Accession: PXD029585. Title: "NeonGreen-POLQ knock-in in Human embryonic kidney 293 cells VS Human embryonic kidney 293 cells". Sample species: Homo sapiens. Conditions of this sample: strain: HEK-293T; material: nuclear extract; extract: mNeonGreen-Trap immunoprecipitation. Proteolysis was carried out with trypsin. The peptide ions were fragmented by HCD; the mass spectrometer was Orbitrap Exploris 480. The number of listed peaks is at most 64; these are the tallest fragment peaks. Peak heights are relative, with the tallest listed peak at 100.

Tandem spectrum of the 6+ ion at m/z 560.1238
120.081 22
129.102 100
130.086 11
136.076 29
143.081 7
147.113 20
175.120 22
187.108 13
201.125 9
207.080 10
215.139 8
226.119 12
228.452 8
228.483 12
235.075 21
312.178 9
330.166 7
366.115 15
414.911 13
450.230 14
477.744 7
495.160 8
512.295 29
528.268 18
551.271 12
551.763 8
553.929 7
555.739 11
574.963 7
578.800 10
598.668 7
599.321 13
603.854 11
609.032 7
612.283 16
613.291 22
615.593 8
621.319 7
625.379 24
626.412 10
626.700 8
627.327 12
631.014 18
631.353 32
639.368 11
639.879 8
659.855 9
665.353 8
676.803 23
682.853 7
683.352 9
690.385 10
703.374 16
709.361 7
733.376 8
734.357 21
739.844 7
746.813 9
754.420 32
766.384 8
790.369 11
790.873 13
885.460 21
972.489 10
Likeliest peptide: HQKEAEEEELEIPPQYQAGGSGIHRPVAKK, probability 90%
Modifications: none
Formula: C146H231N43O48
Calculated monoisotopic mass: 3354.6957 Da
Protein: RRP12-like protein (RRP12, Q5JTH9)
Observed mass: 3354.699 Da
Order taken from the database: H1-E9, Q15-Q17, G19-K29
Fragment assignments: y1-H2O 129.102, y1-NH3 130.086, immonium Y 136.076, y1 147.113, b14^3+ 553.929, b9^2+ 555.739, y17^3+ 598.668, y12^2+ 603.854, b10^2+ 612.283, y18^3+ 631.014, y18^3+ isotope 631.353, y13^2+ 639.368, b11^2+ 676.803
Probably mixed in: M[Oxidation]SMEISIHR (2+), giving y1 175.120, b2 235.075, y2 312.178, b3 366.115, b4 495.160, y4 512.295, y5 625.379, y6 754.420, y7 885.460, y8 972.489